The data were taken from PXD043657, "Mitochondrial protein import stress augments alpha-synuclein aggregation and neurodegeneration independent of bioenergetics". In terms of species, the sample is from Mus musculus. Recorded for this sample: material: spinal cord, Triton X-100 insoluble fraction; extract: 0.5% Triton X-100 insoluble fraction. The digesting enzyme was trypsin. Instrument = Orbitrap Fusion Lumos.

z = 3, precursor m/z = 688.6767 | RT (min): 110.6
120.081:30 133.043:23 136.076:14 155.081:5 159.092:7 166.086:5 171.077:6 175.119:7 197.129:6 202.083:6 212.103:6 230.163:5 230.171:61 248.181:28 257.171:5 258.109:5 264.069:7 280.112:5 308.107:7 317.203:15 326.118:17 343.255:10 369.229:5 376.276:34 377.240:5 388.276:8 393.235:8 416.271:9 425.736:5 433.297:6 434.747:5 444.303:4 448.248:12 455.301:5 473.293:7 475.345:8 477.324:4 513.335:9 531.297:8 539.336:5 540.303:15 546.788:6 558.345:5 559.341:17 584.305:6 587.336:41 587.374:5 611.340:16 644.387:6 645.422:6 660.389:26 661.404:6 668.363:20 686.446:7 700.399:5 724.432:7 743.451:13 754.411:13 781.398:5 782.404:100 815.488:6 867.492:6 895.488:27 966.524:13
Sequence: (tmt)-YFAGNLASGGAAGATSLC(cam)F
Probability correct: 99%
Chemical formula: C89[13C]4H139N22[15N]O28S | Calculated monoisotopic mass: 2062.9985 Da | Backbone bonds with an ion: 9 of 18 | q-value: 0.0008
Peak labels: 120.081 = imm. F, 133.043 = imm. C(cam), 136.076 = imm. Y, 166.086 = y1, 202.083 = internal SGG, 230.171 = intact tag, 308.107 = y2-H2O, 326.118 = y2, 393.235 = b1, 540.303 = b2, 611.340 = b3, 668.363 = b4, 754.411 = a5, 782.404 = b5, 867.492 = a6, 895.488 = b6, 966.524 = b7